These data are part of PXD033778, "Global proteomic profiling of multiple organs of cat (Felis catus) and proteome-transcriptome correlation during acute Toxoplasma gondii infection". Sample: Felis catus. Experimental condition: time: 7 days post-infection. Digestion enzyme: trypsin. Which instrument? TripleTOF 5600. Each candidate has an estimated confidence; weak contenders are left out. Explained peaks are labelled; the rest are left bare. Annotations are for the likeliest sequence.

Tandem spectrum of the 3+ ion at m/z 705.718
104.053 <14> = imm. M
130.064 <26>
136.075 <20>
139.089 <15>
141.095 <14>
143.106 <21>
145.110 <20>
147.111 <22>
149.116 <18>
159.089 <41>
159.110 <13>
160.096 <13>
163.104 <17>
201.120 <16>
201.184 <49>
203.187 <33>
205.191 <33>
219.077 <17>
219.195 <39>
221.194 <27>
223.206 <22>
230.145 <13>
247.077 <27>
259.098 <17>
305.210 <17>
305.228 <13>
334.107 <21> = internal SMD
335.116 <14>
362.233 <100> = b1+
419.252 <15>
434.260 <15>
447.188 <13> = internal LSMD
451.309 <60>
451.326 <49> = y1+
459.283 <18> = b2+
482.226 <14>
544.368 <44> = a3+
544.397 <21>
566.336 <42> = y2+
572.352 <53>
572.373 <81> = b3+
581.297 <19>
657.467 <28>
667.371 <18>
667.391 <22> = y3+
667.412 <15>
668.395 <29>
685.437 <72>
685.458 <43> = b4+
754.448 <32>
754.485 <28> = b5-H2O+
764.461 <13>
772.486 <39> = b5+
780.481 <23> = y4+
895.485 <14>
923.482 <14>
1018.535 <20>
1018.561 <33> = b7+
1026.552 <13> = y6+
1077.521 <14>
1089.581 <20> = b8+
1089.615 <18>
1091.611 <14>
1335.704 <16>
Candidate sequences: {"(+304.21)-GPLLSMDAMDLTDK(+304.21)": "90%"}
Theoretical neutral mass: 2114.1213 Da
Order not fixed by the main ion series: M6-D7, M9-D10